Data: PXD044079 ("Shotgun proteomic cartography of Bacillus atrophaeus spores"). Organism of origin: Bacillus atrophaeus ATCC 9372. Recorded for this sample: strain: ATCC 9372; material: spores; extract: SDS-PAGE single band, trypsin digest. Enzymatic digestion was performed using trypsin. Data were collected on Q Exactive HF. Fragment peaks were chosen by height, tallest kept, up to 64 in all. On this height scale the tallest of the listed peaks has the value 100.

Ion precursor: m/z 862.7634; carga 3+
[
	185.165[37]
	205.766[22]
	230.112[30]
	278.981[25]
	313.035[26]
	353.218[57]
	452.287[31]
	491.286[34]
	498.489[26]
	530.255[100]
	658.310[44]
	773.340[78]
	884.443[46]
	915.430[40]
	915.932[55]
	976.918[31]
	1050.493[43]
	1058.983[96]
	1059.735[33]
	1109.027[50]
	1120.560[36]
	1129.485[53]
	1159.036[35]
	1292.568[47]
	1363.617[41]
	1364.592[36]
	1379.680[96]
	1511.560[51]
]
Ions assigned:
b4-H2O: 353.218
b5-H2O: 452.287
y15++: 915.430
y15++ 13C: 915.932
y18++: 1058.983
y20++: 1159.036
y11: 1379.680
Shortlist:
1. GVLTVGTEGTYEPFTYHDKKTDK, probability 60%
Observed mass: 2585.268 Da